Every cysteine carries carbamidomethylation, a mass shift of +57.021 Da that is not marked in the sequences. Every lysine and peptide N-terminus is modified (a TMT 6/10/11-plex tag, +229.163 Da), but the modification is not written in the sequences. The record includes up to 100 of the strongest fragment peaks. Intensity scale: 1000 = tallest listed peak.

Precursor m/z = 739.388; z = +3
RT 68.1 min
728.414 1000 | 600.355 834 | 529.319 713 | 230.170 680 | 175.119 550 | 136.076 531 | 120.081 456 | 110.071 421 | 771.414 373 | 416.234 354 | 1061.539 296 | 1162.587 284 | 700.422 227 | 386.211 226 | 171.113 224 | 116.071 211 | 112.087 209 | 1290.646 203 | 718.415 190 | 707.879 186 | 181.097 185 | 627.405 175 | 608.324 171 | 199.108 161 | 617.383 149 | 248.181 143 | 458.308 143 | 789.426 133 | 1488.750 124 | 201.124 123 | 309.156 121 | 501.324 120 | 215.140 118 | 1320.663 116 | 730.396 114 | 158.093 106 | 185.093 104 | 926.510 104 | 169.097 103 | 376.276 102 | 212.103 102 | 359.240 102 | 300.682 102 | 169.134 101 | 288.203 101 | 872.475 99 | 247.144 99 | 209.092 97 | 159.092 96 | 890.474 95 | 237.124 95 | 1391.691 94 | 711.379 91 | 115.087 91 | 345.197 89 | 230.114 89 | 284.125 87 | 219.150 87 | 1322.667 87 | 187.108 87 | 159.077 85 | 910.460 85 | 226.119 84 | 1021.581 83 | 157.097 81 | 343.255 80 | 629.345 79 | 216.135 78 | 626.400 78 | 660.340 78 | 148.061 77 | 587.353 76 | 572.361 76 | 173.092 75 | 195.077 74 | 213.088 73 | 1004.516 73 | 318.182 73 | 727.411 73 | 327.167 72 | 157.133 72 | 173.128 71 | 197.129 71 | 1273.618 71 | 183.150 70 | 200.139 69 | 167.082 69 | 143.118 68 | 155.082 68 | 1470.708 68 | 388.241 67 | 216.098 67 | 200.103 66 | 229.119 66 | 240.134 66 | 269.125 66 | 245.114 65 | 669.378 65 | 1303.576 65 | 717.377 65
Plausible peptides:
* DALAQPTQTGNTW[Oxidation]EVALR: fairly high, 90%
Formula: C93[13C]4H155N26[15N]O32; Theoretical neutral mass: 2215.1436 Da; Intensity explained: 59%; Neutral mass: 2215.142 Da; Residues whose order the peaks leave open: none
Fragment matches: 175.12 y1 | 288.20 y2 | 359.24 y3 | 458.31 y4 | 587.35 y5 | 789.43 y6 | 890.47 y7 | 1004.52 y8 | 1061.54 y9 | 1162.59 y10 | 1290.65 y11 | 1391.69 y12 | 1488.75 y13 | 345.20 b1 | 416.23 b2 | 529.32 b3 | 600.36 b4 | 728.41 b5 | 926.51 b7 | 158.09 y1-17 | 771.41 y6-18 | 386.21 y6-18^2+ | 1273.62 y11-17 | 388.24 a2 | 501.32 a3 | 572.36 a4 | 700.42 a5 | 143.12 int VA-28 | 159.08 int TG | 171.11 int VA | 181.10 int PT-18 | 199.11 int PT | 200.10 int AQ | 201.12 int EV-28 | 212.10 int TQ-18 | 216.10 int NT | 226.12 int QP | 229.12 int EV | 230.11 int TQ | 309.16 int QPT-18 | 327.17 int QPT | 112.09 immonium R-17 | 159.09 immonium W | 230.17 tag ion

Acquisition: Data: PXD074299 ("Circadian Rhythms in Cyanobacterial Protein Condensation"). Derived from Synechococcus elongatus PCC 7942 = FACHB-805. The sample: strain: PCC 7942; time: dawn; extract: insoluble pellet fraction. The sample was digested using trypsin. The spectra come from Orbitrap Fusion Lumos, and fragmentation was by HCD.